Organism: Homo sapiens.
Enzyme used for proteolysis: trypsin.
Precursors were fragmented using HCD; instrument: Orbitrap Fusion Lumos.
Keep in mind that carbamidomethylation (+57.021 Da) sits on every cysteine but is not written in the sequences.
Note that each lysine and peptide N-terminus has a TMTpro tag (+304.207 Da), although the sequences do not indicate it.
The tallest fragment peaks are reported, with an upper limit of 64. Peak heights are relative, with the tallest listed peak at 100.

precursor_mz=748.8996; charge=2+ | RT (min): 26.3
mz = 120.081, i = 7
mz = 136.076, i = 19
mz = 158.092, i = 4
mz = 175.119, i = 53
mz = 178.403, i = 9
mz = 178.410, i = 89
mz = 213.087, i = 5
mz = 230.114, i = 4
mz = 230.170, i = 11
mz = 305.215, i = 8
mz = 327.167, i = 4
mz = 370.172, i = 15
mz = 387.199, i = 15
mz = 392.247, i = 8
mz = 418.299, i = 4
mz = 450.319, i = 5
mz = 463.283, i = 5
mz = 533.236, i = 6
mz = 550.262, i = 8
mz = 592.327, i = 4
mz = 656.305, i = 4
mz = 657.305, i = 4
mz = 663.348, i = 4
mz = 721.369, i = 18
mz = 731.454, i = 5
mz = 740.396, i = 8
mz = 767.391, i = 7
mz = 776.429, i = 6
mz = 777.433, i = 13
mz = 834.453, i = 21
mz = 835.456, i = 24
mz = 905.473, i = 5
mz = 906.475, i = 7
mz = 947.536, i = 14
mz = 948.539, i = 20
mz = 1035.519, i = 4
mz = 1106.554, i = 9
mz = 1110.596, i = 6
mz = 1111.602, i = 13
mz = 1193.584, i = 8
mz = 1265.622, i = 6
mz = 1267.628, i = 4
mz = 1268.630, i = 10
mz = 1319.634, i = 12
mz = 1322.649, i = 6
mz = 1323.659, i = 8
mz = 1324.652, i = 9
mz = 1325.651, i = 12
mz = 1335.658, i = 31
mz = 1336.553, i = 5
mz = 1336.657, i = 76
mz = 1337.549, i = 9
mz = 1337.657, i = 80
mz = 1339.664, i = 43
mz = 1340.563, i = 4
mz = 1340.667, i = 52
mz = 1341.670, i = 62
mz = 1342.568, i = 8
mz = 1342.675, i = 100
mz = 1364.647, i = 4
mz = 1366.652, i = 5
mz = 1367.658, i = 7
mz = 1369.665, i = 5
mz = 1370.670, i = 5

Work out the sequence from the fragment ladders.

The uncharged mass of the precursor at m/z 748.8996 (2+) is 1495.785 Da.

y ladder (C-terminus first), start = water + proton (19.018):
y1 175.119: +156.101 = R
y3 387.199: +212.080 = a gap consistent with D + P
y4 550.262: +163.063 = Y
y5 663.348: +113.086 = L/I
y6 776.429: +113.081 = L/I
y7 905.473: +129.044 = E
Whole peptide (MH+) minus the last y ion: 591.32 = a gap consistent with T + W, after taking off the terminal +304.21

The b-ion series, read from the N-terminus, with a start of 1.007 (one proton):
b1 392.247: +391.240 = S with the terminal +304.21
b2 463.283: +71.036 = A
b3 592.327: +129.044 = E
b4 721.369: +129.042 = E
b5 834.453: +113.084 = L/I
b6 947.536: +113.083 = L/I
b7 1110.596: +163.060 = Y
Final b -> MH+ less water: 368.19 = residues left unassigned

Reading, N- to C-terminus: SAEELLY[212.080]R (unresolved stretches are given as masses). L stands for leucine or isoleucine, which have the same mass.

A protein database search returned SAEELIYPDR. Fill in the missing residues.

PD accounts for the 212.080 gap (calc. 212.080).
Calculated mass 1495.784 Da; observed 1495.785 Da.

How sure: 99%
Labelled peaks: 136.076 = immonium Y, 158.092 = y1-NH3+, 175.119 = y1+, 305.215 = cleaved tag, 370.172 = y3-NH3+, 387.199 = y3+, 392.247 = b1+, 463.283 = b2+, 533.236 = y4-NH3+, 550.262 = y4+, 592.327 = b3+, 663.348 = y5+, 721.369 = b4+, 776.429 = y6+, 834.453 = b5+, 905.473 = y7+, 947.536 = b6+, 1110.596 = b7+